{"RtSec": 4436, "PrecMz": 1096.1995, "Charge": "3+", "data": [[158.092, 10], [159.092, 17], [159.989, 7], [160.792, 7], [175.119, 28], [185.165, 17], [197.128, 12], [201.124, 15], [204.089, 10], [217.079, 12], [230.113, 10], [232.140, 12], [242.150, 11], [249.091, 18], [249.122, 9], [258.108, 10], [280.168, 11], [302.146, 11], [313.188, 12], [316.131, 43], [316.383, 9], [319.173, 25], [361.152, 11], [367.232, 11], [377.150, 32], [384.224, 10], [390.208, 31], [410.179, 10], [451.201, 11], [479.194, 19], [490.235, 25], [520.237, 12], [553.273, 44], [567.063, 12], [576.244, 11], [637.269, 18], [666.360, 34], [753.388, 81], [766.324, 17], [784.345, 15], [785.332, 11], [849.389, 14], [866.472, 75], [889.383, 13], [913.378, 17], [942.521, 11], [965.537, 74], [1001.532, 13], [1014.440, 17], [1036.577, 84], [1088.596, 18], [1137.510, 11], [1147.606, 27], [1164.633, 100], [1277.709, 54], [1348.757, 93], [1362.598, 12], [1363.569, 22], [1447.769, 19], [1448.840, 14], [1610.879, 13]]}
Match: M(+15.99)TQIMFETFTMPAMYVAIQAVLSLYASGR 45% / M(+15.99)TQIMFESFNMPAMYVAIQAVLSLYASGR with an M+1 precursor 40%
Neutral mass: 3285.577 Da
Assignments for the first candidate:
  1164.633 y11
  1348.757 y13
  1036.577 y10
  753.388 y7
  866.472 y8
  965.537 y9
  1277.709 y12
  553.273 y5
  666.360 y6
  377.150 b3
  390.208 y4
  175.119 y1
  1147.606 y11-17
  319.173 y3
  490.235 b4
  249.091 b2
  201.124 internal-LS
  1610.879 y15
  313.188 internal-AIQ
  232.140 y2
  302.146 y3-17
  242.150 internal-QI
  384.224 internal-AIQA
  230.113 internal-TQ
  158.092 y1-17
  249.122 internal-TF

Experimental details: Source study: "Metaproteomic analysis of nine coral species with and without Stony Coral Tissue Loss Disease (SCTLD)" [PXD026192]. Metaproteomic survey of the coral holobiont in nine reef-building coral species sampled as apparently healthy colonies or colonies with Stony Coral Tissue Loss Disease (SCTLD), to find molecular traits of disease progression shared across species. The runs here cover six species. Experimental condition: organism: Pseudodiploria strigosa; material: coral nubbin (tissue with skeleton). Digestion was done with trypsin. Measurements were performed with Orbitrap Fusion Lumos as the instrument.